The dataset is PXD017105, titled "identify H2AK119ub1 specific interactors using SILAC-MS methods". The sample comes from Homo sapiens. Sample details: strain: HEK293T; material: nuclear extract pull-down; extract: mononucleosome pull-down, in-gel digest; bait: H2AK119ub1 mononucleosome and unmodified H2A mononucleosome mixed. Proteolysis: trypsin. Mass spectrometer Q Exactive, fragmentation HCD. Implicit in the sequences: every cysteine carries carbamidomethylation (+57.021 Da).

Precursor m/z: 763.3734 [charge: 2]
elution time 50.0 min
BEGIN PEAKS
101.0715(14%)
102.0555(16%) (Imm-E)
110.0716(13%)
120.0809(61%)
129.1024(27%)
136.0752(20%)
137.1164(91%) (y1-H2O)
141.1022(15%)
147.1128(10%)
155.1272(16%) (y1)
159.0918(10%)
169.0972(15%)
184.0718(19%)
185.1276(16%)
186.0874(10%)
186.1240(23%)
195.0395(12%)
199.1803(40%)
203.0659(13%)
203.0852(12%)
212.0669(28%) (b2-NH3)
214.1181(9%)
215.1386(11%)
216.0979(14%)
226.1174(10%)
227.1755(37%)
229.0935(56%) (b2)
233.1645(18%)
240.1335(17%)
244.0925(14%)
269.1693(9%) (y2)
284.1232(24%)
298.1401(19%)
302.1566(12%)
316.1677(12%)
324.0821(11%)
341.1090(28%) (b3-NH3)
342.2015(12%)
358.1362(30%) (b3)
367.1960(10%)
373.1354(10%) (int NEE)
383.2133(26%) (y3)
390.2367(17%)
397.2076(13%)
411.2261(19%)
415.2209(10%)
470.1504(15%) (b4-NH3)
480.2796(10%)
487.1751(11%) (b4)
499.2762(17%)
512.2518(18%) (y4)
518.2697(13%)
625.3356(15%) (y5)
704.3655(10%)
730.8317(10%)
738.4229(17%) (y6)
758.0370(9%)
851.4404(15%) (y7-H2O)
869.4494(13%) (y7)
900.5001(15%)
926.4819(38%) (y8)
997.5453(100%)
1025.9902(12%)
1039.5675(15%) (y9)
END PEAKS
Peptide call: NNEEIGMLLENNK[Label:13C(6)15N(2)] (near certain, 99%)
Modified residues: a heavy SILAC label on K13 | Precursor mass error: -0.7 ppm | Backbone bonds with an ion: 11 of 12 | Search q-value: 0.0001 | Taxon: Homo sapiens | Measured neutral mass: 1524.732 Da | Order taken from the database: none